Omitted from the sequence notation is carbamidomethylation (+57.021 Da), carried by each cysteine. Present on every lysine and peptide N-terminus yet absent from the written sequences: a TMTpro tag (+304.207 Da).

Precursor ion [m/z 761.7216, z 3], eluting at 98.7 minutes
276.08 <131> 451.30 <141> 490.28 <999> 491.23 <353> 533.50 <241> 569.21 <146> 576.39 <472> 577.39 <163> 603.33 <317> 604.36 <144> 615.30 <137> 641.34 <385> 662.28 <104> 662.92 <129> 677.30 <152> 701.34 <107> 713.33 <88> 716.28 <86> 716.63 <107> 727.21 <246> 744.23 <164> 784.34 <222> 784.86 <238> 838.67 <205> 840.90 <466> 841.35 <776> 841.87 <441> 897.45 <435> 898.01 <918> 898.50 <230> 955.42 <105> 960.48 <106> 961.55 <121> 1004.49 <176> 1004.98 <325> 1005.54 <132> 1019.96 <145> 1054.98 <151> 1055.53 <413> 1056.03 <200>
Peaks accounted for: 276.08 = y(2) +TR | 490.28 = y(4) +DV | 603.33 = y(5) +L | 716.63 = y(6) +I | 960.48 = y(8) +DE | 576.39 = b(3) +SLA | 662.28 = b(10)^2 | 784.86 = b(12)^2 +DE | 841.35 = b(13)^2 +I | 897.45 = b(14)^2 +L | 955.42 = b(15)^2 +D | 1004.98 = b(16)^2 +V | 1054.98 = b(17)^2 +T | 491.23 = y(4)+i | 577.39 = b(3)+i | 604.36 = y(5)+i
First choice: SLAPFMDADADEILDVTR (highly likely)
Modifications: only the fixed ones
Theoretical neutral mass: 2282.1425 Da
Mass error: +0.2 ppm
Matched intensity: 46%
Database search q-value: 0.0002
From protein: Aminopeptidase N (KY5_1979c, A0A291Q691)

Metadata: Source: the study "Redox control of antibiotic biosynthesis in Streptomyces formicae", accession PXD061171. The sample was taken from Streptomyces formicae. Conditions of this sample: material: whole-cell biomass; medium: SFM agar; time: 5 days growth. Digestion: trypsin. Mass spectrometer Orbitrap Eclipse, fragmentation CID. Expect fragment mass errors of up to 0.5 m/z.